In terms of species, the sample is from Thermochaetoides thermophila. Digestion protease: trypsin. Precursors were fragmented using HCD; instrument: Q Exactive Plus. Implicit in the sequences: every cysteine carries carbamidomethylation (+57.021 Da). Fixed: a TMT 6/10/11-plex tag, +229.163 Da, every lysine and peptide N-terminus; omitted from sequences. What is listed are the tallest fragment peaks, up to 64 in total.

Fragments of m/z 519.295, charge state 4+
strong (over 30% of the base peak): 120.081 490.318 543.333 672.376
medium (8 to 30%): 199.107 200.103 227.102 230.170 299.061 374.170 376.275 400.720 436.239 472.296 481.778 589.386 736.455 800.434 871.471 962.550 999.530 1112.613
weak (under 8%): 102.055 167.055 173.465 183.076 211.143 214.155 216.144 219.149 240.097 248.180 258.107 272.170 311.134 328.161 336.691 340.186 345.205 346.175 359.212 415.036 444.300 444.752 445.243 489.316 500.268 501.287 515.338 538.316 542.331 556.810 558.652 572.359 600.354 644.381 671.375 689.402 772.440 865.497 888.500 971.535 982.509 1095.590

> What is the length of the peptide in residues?
Length: 14 residues.

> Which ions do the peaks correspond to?
y2 = 490.318 | b3 = 543.333 | b4 = 672.376 | F immonium = 120.081 | b7 = 999.530 | int(PE) = 227.102 | y1 = 376.275 | b5 = 800.434 | b2 = 472.296 | y3 = 589.386 | b8 = 1112.613 | y6 = 962.550 | b6 = 871.471 | int(PEF) = 374.170 | y4 = 736.455 | int(QA) = 200.103 | cleaved tag = 230.170 | y6^2+ = 481.778 | int(PE-CO) = 199.107 | b1 = 359.212 | y5 = 865.497 | int(LPE) = 340.186 | E immonium = 102.055 | int(QAQ) = 328.161 | int(EQ-H2O) = 240.097 | a4 = 644.381 | b7-NH3 = 982.509 | b8-NH3 = 1095.590 | y3-NH3 = 572.359 | a3 = 515.338 | y7^2+ = 538.316 | a7 = 971.535 | int(EQ) = 258.107 | a5 = 772.440 | int(LP) = 211.143 | a2 = 444.300

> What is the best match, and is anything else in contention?
ELAEQAQLPEFVNK - 99%

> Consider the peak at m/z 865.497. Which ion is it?
The ion at m/z 865.497 is y5, corresponding to the last 5 residues (EFVNK), charge 1+.